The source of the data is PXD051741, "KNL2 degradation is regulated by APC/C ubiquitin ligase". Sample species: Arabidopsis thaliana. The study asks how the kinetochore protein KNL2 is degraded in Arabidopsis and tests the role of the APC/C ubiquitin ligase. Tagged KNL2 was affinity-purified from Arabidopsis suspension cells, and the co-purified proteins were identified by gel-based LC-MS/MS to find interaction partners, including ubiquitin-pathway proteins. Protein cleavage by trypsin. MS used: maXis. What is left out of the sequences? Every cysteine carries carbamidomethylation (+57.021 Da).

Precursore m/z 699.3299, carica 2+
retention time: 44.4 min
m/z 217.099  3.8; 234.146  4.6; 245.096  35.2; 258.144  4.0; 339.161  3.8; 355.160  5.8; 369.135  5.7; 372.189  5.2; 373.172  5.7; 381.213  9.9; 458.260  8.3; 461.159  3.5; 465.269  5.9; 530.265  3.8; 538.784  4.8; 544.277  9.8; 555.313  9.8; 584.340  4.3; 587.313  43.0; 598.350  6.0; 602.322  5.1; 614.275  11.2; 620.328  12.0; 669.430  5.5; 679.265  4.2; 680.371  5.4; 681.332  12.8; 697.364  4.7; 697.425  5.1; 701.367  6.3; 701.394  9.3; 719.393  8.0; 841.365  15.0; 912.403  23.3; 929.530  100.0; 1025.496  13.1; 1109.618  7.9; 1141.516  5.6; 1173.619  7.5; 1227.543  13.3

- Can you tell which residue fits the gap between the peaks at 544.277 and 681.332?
  The distance between the peaks is 137.055, which fits the residue mass of histidine (H), 137.059.

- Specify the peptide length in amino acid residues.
  The peptide is 12 residues long.

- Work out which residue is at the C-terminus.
  That is lysine (K).

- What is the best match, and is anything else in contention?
  GLSDLACHYFSK - very high, 99%

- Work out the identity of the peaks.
  912.403	y7
841.365	y6
1227.543	y10
1025.496	y8
681.332	y5
614.275	y10^2
381.213	y3
544.277	y4
355.160	b4-H2O
373.172	b4
369.135	ACH internal
234.146	y2
258.144	b3
461.159	CHY internal